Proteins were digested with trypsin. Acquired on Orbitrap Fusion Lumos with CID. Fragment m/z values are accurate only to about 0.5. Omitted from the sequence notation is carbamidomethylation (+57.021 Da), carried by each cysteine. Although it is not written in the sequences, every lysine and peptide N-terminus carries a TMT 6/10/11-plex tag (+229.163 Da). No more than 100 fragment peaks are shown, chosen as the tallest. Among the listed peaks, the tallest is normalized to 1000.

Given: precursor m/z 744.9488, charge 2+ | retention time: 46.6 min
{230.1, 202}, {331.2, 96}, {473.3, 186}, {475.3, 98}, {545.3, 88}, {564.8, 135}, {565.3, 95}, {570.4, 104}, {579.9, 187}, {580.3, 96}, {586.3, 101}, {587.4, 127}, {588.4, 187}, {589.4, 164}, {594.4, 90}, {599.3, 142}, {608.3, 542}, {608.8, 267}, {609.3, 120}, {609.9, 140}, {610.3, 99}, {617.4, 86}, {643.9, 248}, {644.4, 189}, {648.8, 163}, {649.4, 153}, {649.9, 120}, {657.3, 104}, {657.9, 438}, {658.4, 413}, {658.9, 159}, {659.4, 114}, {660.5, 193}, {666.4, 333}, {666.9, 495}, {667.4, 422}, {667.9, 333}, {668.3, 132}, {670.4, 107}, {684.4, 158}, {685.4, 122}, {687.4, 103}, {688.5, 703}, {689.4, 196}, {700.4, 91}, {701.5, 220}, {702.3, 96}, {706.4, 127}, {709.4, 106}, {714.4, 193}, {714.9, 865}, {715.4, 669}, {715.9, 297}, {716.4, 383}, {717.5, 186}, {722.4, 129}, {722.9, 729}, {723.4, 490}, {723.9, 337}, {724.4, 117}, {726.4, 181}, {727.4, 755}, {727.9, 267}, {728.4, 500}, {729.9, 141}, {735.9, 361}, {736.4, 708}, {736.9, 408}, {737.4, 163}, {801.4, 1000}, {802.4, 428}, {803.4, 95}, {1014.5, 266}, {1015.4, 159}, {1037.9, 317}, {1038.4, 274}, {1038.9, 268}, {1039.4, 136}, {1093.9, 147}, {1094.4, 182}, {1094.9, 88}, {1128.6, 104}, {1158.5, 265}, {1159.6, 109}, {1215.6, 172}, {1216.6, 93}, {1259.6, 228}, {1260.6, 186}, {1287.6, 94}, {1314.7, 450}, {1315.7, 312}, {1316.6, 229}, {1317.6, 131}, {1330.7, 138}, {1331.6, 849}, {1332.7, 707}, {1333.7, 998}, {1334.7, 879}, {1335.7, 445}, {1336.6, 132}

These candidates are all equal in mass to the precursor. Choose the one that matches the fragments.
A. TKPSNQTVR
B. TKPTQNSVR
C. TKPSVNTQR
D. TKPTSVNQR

Option: B; peptide: TKPTQNSVR. The matched b and y ions number 10 for A, 13 for B, 8 for C and 7 for D.

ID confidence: 0.98
Peak annotations: 801.4 -> y7 | 688.5 -> b2 | 608.3 -> b7²⁺ | 1314.7 -> b8 | 657.9 -> b8²⁺ | 802.4 -> y7 13C | 735.9 -> precursor-H2O²⁺ | 1315.7 -> b8 13C | 1014.5 -> b5 | 1158.5 -> y8 | 689.4 -> b2 13C | 660.5 -> a2 | 579.9 -> y8²⁺ | 1215.6 -> b7 | 1015.4 -> b5 13C | 1159.6 -> y8 13C | 670.4 -> b2-H2O | 1128.6 -> b6 | 586.3 -> y5-NH3 | 475.3 -> y4 | 331.2 -> b1 | 1216.6 -> b7 13C